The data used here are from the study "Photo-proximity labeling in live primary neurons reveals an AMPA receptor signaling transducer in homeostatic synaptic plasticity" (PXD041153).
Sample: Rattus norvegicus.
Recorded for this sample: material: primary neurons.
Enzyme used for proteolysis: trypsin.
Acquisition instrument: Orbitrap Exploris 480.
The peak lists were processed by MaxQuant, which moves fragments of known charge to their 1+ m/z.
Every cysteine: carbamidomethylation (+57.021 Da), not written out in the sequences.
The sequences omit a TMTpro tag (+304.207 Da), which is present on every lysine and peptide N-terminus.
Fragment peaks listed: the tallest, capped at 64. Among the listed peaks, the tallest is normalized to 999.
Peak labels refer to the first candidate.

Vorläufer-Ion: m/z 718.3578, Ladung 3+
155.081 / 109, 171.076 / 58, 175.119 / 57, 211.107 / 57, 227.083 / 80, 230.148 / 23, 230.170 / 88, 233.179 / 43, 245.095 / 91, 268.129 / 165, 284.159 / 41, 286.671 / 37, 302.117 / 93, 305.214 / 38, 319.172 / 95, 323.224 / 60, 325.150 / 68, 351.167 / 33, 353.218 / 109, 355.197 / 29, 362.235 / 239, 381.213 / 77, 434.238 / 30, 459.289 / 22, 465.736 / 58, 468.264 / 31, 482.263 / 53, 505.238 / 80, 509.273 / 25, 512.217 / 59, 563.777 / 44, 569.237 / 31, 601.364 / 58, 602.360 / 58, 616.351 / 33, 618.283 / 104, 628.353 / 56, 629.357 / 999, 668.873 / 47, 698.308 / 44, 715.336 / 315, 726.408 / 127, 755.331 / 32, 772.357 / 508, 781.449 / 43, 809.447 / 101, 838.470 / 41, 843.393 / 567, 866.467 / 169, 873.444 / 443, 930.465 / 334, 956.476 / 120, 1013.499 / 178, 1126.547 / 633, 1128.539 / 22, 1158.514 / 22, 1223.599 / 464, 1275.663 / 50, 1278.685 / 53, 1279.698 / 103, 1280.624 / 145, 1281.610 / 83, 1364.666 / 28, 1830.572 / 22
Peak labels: 175.12 [y1], 319.17 [y3], 505.24 [y5], 618.28 [y6], 715.34 [y7], 772.36 [y8], 843.39 [y9], 956.48 [y10], 1013.50 [y11], 1126.55 [y12], 563.78 [y12++], 1223.60 [y13], 1280.62 [y14], 362.24 [b1], 459.29 [b2], 629.36 [b4], 726.41 [b5], 873.44 [b6], 930.47 [b7], 698.31 [y7-NH3], 755.33 [y8-NH3], 809.45 [b6-CH4SO], 866.47 [b7-CH4SO], 601.36 [a4], 155.08 [int. GP], 171.08 [int. P[Oxidation]G], 211.11 [int. PP[Oxidation]], 245.10 [int. PM[Oxidation]], 268.13 [int. PP[Oxidation]G], 284.16 [int. P[Oxidation]GL], 302.12 [int. GPM[Oxidation]], 325.15 [int. GPP[Oxidation]G], 355.20 [int. P[Oxidation]GLA], 381.21 [int. PP[Oxidation]GL], 509.27 [int. PP[Oxidation]GLAG], 512.22 [int. PP[Oxidation]GPM[Oxidation]], 569.24 [int. PP[Oxidation]GPM[Oxidation]G], 305.21 [whole tag]
Rank 1: GPP[Oxidation]GPM[Oxidation]GPP[Oxidation]GLAGPP[Oxidation]GESGR (more likely than not)
Neutral mass: 2152.052 Da